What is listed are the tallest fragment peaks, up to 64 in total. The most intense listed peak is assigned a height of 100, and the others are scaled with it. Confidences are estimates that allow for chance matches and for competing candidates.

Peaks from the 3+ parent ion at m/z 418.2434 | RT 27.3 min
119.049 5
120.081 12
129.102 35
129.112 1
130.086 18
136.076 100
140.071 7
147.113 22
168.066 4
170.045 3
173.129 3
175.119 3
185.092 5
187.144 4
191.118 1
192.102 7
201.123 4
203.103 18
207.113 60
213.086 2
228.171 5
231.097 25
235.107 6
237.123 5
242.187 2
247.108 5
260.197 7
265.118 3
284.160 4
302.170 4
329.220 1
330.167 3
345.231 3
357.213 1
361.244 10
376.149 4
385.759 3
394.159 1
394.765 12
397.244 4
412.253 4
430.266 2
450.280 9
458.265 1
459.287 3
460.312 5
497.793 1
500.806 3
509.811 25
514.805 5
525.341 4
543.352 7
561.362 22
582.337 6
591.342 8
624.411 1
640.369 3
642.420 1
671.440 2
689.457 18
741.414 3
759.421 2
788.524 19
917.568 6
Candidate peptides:
1. AYTEVKTVTIK: 99%
Modifications: none; Formula: C57H97N13O18; Mass error: +0.7 ppm; Share of listed intensity explained: 86%; Backbone bonds with an ion: 10 of 10; Protein match: Aldehyde dehydrogenase X, mitochondrial (ALDH1B1, P30837); Residues: 501-511; Order not fixed by the main ion series: none
Annotation: 147.113 (y1+), 260.197 (y2+), 361.244 (y3+), 460.312 (y4+), 561.362 (y5+), 689.457 (y6+), 345.231 (y6++), 788.524 (y7+), 394.765 (y7++), 917.568 (y8+), 459.287 (y8++), 509.811 (y9++), 591.342 (y10++), 235.107 (b2+), 129.102 (y1-H2O+), 130.086 (y1-NH3+), 242.187 (y2-H2O+), 543.352 (y5-H2O+), 671.440 (y6-H2O+), 385.759 (y7-H2O++), 450.280 (y8-H2O++), 500.806 (y9-H2O++), 582.337 (y10-H2O++), 207.113 (a2+), 173.129 (int TV-CO), 201.123 (int TV), 203.103 (int TE-CO), 213.086 (int TE-H2O), 228.171 (int VK), 231.097 (int TE), 237.123 (int YT-CO), 247.108 (int YT-H2O), 265.118 (int YT), 284.160 (int TVT-H2O), 302.170 (int TVT), 329.220 (int VKT), 330.167 (int TEV), 357.213 (int EVK), 376.149 (int YTE-H2O), 394.159 (int YTE), 430.266 (int KTVT), 136.076 (imm. Y)

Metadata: The origin of the sample is Homo sapiens. The peptides result from digestion with trypsin. The peptide ions were fragmented by HCD.